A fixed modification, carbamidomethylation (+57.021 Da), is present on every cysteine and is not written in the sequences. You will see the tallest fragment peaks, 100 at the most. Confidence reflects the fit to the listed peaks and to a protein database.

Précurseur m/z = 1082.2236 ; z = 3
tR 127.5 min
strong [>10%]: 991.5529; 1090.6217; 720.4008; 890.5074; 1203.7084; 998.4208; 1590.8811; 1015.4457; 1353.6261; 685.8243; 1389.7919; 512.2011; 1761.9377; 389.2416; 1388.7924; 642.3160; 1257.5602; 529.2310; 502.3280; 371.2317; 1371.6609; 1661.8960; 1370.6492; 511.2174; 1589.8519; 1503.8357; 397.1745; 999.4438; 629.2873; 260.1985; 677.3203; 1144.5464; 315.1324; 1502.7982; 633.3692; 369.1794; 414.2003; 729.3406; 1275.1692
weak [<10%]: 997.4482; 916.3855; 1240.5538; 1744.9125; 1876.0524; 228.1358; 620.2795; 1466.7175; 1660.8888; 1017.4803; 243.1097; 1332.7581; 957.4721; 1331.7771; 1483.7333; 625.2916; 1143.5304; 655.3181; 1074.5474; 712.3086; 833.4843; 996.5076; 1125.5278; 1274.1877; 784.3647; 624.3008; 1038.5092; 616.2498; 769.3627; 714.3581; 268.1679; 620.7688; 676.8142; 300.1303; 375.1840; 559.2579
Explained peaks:
ion	m/z
y2 +LK	260.1985
y3 +E	389.2416
y4 +I	502.3280
y5 +M	633.3692
y6 +S	720.4008
y7 +I	833.4843
y8 +G	890.5074
y9 +T	991.5529
y10 +V	1090.6217
y11 +L	1203.7084
y12 +Q	1331.7771
y13 +G	1388.7924
y15 +SN	1589.8519
y16 +A	1660.8888
y17 +T	1761.9377
b3 +QAD	315.1324
b4 +V	414.2003
b5 +D	529.2310
b6 +I	642.3160
b8 +CN	916.3855
b9 +V	1015.4457
b10 +Q	1143.5304
b11 +N	1257.5602
b12 +I	1370.6492
b13 +L	1483.7333
y3-18	371.2317
y17-17	1744.9125
b4-17	397.1745
b5-18	511.2174
b5-17	512.2011
b6-18	624.3008
b6-17	625.2916
b9-18	997.4482
b9-17	998.4208
b12-17	1353.6261
b13-17	1466.7175
internal VQ	228.1358
internal QN	243.1097
internal NGQ	300.1303
b12 13C	1371.6609
y13 13C	1389.7919
Shortlist:
- QADVDICNVQNILTASNGQLVTGISMIELK (99%)
PTMs: only the fixed ones
Formula: C137H234N38O48S2
Precursor error: +0.3 ppm
Bond coverage: 24 of 29
Measured neutral mass: 3243.649 Da

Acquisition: Proteins were subjected to digestion with trypsin. The experiment used Q Exactive as its mass spectrometer.